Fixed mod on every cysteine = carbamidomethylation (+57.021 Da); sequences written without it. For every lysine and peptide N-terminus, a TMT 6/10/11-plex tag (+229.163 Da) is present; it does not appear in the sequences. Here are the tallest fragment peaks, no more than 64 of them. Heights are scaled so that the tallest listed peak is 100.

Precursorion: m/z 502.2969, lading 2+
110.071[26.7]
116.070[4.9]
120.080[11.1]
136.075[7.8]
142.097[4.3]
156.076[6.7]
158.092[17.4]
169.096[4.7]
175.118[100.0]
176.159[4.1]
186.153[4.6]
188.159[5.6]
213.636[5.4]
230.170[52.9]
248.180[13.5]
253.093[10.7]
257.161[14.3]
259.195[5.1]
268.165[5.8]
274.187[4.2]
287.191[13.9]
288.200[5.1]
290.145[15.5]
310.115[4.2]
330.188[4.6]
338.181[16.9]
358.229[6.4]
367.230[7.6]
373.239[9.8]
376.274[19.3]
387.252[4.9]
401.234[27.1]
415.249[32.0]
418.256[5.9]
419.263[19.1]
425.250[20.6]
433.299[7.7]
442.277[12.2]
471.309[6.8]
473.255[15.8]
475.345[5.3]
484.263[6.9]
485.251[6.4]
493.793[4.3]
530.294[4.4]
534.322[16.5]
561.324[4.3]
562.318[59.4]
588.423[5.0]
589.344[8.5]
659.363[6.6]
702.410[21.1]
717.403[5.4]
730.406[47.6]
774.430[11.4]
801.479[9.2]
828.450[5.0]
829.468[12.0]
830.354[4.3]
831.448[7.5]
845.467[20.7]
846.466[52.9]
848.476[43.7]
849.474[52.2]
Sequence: GQFPAVR
Confidence: 0.99
Formula: C43[13C]4H75N12[15N]O11
Precursor mass error: -2.1 ppm
Share of listed intensity explained: 49%
Cleavages seen: 5 of 6
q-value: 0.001
From protein: Collagen alpha-3(VI) chain (Col6a3, E9PWQ3)
Organism: Mus musculus
Cleavage: one end was not made by the enzyme
Order taken from the database: P4-A5
Labelled peaks:
immonium F	120.080
y1-17	158.092
internal PA	169.096
y1	175.118
intact tag	230.170
y2-17	257.161
a1	259.195
internal PAV	268.165
y2	274.187
b1	287.191
a2	387.252
b2	415.249
y4-17	425.250
y4	442.277
a3	534.322
b3	562.318
y5	589.344
a5	702.410
y6	717.403
b5	730.406
a6	801.479
b6	829.468

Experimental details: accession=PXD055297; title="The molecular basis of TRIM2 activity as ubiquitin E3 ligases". Species in the dataset: Homo sapiens and Mus musculus. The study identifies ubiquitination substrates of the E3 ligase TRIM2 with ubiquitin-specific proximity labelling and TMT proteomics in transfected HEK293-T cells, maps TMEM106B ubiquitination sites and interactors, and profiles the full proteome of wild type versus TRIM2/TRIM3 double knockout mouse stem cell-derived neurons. The protein sample was treated with trypsin for digestion. Fragmentation was carried out by HCD.